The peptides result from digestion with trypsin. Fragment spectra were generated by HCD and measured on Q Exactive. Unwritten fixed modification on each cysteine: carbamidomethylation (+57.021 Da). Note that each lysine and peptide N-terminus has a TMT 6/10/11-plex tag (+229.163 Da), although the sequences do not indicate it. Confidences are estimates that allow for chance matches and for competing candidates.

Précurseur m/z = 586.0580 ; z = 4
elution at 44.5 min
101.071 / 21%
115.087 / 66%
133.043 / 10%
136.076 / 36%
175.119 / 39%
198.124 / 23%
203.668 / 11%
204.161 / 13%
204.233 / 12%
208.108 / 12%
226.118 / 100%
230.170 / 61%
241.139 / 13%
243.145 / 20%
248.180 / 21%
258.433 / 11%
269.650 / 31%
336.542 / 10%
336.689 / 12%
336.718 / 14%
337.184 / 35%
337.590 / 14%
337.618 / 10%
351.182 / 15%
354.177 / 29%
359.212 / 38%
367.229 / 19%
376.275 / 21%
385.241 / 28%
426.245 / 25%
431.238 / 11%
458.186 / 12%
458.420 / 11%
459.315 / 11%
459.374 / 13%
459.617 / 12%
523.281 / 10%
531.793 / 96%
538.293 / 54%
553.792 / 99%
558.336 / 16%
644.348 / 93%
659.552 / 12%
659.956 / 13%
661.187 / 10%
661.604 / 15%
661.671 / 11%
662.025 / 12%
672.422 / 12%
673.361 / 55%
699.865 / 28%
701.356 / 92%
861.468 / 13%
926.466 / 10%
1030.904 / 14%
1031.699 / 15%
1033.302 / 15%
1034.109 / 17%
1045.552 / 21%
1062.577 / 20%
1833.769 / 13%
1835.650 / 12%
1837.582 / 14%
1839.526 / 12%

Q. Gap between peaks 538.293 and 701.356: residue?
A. A gap of 163.063 fits tyrosine (Y), residue mass 163.063.

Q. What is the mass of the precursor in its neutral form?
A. 2340.203 Da; that is (m/z − 1.00728) times 4.

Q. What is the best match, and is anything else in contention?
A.
* HNGYPQQPQPSPAQRPGPR	firm

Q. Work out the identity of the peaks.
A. 101.071 -> Imm-Q, 136.076 -> Imm-Y, 175.119 -> y1, 230.170 -> whole tag, 241.139 -> b2^2, 269.650 -> b3^2, 351.182 -> b4^2, 354.177 -> int(PQQ), 367.229 -> b1, 426.245 -> y4, 431.238 -> y8-17^2, 523.281 -> y10-17^2, 531.793 -> y10^2, 538.293 -> b3, 644.348 -> y12^2, 673.361 -> a4, 699.865 -> y13-17^2, 701.356 -> b4, 861.468 -> y8-17, 926.466 -> b6, 1045.552 -> y10-17, 1062.577 -> y10

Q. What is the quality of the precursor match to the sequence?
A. Theoretical m/z 586.0582; mass error -0.4 ppm.

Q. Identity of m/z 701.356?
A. Peak m/z 701.356 -> b4: the first 4 residues (HNGY), charge 1+.

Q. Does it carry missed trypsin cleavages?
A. There are none.